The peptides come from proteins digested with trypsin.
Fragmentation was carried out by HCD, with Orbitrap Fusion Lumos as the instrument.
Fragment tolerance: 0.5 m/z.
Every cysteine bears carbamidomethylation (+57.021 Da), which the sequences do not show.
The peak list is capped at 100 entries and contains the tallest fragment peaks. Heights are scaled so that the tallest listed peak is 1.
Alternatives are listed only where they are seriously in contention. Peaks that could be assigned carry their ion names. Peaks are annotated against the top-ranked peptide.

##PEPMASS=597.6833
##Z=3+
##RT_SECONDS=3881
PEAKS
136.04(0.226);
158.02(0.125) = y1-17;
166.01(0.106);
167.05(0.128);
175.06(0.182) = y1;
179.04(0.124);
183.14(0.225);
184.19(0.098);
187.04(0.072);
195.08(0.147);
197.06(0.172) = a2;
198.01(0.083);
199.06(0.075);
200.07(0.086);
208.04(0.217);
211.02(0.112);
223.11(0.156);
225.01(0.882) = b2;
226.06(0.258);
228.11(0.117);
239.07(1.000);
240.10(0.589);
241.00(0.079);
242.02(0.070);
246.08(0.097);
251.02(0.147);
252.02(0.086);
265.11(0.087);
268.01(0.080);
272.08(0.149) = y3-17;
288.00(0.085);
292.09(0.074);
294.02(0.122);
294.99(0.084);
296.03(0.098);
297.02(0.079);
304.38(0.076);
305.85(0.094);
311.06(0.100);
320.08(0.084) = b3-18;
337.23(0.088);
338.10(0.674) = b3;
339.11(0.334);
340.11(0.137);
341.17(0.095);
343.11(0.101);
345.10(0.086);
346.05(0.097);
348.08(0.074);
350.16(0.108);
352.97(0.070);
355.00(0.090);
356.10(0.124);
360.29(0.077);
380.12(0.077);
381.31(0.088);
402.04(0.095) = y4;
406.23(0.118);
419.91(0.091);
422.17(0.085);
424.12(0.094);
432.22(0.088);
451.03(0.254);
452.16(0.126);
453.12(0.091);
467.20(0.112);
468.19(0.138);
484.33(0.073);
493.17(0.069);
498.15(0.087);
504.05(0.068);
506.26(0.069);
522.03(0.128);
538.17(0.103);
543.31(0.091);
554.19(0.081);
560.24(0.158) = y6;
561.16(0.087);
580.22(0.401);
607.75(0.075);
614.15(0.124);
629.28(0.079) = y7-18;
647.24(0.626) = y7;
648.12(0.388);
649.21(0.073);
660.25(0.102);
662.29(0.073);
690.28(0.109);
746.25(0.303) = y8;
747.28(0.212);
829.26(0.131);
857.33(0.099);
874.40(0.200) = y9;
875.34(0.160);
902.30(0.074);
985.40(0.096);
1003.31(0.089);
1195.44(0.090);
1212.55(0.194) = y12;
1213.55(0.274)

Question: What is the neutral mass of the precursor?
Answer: Neutral mass: 1790.028 Da; formula: (m/z − 1.00728) × 3.

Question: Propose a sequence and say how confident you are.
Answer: {"SHLIKPLQQVSGTLGGR": "99%"}